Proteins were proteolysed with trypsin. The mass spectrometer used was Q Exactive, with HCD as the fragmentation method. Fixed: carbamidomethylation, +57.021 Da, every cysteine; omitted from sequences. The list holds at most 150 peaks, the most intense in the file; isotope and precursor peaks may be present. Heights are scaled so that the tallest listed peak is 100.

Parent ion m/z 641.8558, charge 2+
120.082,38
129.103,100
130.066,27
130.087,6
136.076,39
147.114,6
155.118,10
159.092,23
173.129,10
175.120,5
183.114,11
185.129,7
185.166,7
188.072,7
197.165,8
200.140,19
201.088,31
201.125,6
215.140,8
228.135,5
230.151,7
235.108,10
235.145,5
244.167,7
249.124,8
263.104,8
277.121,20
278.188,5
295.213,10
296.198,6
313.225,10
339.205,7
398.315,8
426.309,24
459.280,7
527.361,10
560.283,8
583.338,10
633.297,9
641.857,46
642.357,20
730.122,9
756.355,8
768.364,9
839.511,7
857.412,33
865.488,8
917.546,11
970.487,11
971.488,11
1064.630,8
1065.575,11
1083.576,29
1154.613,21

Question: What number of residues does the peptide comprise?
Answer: Length: 11 residues.

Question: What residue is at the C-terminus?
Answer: Residue: alanine (A).

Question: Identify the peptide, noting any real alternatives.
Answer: KALLTKFDFEA
Chance of being right: 99%
Also possible: -

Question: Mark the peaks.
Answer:
| m/z | ion |
|---|---|
| 120.082 | immonium F |
| 183.114 | b2-NH3+ |
| 185.129 | internal AL |
| 200.140 | b2+ |
| 201.088 | y2-H2O+ |
| 215.140 | internal LT |
| 230.151 | internal TK |
| 235.108 | internal FD-CO |
| 249.124 | internal FE-CO |
| 263.104 | internal FD |
| 277.121 | internal FE |
| 295.213 | b3-H2O+ |
| 296.198 | b3-NH3+ |
| 313.225 | b3+ |
| 398.315 | a4+ |
| 426.309 | b4+ |
| 459.280 | b8++ |
| 527.361 | b5+ |
| 641.857 | precursor++ |
| 642.357 | precursor++ M+1 |
| 756.355 | y6+ |
| 857.412 | y7+ |
| 917.546 | b8+ |
| 970.487 | y8+ |
| 971.488 | y8+ M+1 |
| 1064.630 | b9+ |
| 1065.575 | y9-H2O+ |
| 1083.576 | y9+ |
| 1154.613 | y10+ |

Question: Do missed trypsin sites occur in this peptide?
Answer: The peptide has 2, after K1 and K6.

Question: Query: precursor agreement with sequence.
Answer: Calculated m/z: 641.8557; error: +0.1 ppm.

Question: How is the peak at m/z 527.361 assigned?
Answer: Peak m/z 527.361 -> b5+: the first 5 residues (KALLT), charge 1+.

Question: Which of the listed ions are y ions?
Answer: y6, y7, y8, y9 and y10.